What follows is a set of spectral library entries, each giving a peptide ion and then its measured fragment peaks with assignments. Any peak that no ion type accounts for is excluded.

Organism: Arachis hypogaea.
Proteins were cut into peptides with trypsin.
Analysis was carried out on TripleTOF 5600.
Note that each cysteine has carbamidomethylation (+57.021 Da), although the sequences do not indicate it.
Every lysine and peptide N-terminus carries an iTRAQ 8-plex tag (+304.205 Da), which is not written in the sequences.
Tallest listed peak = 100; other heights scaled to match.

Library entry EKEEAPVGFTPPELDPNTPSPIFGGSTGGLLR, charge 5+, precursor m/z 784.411
157.099 / 8 "int. VG"
158.095 / 8 "y1-17"
175.121 / 29 "y1"
211.145 / 18 "int. PI"
216.096 / 7 "int. NT"
271.180 / 9 "y2-17"
286.140 / 6 "int. TPS"
305.212 / 9 "intact tag"
313.148 / 17 "int. PNT"
434.253 / 28 "b1"
437.237 / 9 "int. PPEL"
455.212 / 34 "int. PELD"
458.310 / 10 "y4"
502.262 / 8 "int. PVGFT"
515.325 / 26 "y5"
552.266 / 96 "int. PPELD"
587.835 / 7 "y12(2+)"
616.374 / 8 "y6"
703.410 / 10 "y7"
760.418 / 27 "y8"
817.465 / 75 "y9"
839.959 / 15 "b10-18(2+)"
964.522 / 91 "y10"
995.586 / 16 "b3"
1077.613 / 10 "y11"
1124.602 / 6 "b15(2+)"
1124.639 / 50 "b4"
1174.672 / 24 "y12"
1195.673 / 100 "b5"
1261.678 / 6 "y13"
1292.729 / 18 "b6"
1358.728 / 18 "y14"
1391.786 / 25 "b7"
1448.805 / 56 "b8"
1595.863 / 27 "b9"
1652.897 / 14 "y17-18"
1679.906 / 9 "b10-17"
1696.938 / 10 "b10"
Estimated confidence: very strong, 99%